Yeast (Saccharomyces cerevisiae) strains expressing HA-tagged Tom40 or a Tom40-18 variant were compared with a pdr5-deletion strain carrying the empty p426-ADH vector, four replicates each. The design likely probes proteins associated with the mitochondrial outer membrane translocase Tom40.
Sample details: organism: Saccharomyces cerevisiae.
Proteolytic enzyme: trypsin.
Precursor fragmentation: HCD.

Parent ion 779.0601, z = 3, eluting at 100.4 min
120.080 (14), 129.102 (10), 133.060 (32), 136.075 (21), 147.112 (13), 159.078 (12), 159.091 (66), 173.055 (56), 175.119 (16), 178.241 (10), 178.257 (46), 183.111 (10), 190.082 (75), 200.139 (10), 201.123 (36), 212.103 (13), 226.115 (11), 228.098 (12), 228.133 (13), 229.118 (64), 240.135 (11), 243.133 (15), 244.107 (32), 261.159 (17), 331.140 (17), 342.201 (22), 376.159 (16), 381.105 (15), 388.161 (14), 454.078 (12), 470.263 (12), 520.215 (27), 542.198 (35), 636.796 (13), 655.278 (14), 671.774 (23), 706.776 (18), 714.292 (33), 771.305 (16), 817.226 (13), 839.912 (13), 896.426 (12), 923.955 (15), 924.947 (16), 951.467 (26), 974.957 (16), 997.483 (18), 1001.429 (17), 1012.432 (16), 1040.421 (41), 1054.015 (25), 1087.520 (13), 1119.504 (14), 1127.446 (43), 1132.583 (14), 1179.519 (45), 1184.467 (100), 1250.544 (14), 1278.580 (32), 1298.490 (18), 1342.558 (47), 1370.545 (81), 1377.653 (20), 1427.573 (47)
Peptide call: VELFVQEIVVSEEDSEKNNK (90%)
Theoretical neutral mass: 2334.1591 Da | Precursor mass error: -0.3 ppm | Intensity explained: 20% | Backbone bonds with an ion: 8 of 19 | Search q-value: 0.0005 | Observed mass: 2334.158 Da
Explained peaks:
m/z 229.118: b2
m/z 1179.519: y10
m/z 201.123: a2
m/z 1278.580: y11
m/z 1054.015: y18++
m/z 342.201: b3
m/z 1377.653: y12
m/z 997.483: y17++
m/z 261.159: y2
m/z 923.955: y16++
m/z 120.080: imm. F
m/z 147.112: y1
m/z 129.102: y1-H2O